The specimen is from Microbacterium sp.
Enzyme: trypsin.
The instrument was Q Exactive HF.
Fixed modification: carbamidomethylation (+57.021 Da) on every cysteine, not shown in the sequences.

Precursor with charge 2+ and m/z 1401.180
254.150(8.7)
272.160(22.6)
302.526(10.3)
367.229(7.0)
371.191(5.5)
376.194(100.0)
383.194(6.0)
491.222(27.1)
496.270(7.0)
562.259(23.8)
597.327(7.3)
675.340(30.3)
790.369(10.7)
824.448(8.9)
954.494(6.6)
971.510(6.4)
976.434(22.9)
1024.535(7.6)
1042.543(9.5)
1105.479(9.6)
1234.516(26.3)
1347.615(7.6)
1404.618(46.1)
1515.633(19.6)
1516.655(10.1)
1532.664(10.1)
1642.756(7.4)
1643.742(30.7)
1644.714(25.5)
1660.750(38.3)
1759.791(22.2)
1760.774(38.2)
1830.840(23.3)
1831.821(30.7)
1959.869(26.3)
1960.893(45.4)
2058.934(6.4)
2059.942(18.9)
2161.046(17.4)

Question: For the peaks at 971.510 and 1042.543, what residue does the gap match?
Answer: Observed 71.033, residue mass 71.037, matched to alanine (A).

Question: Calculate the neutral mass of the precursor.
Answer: It is 2800.345 Da, since (m/z − 1.00728) × 2 gives that value.

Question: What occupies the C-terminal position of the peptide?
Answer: Arginine, i.e. R.

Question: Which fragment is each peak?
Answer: 376.194 is y(4), 491.222 is y(5), 562.259 is y(6), 675.340 is y(7), 790.369 is y(8), 976.434 is y(10), 1105.479 is y(11), 1234.516 is y(12), 1347.615 is y(13), 1404.618 is y(14), 1532.664 is y(15), 1660.750 is y(16), 1759.791 is y(17), 1830.840 is y(18), 1959.869 is y(19), 2058.934 is y(20), 272.160 is b(3), 971.510 is b(9), 1042.543 is b(10), 1515.633 is y(15)-NH3, 1642.756 is y(16)-H2O, 1643.742 is y(16)-NH3, 254.150 is b(3)-H2O, 367.229 is b(4)-H2O, 496.270 is b(5)-H2O, 824.448 is b(8)-H2O, 954.494 is b(9)-NH3, 1024.535 is b(10)-H2O, 371.191 is int(LEQ)

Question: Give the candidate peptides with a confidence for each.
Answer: GLTLEQTVEAVQQGIEEGEDLADGSGR [99%]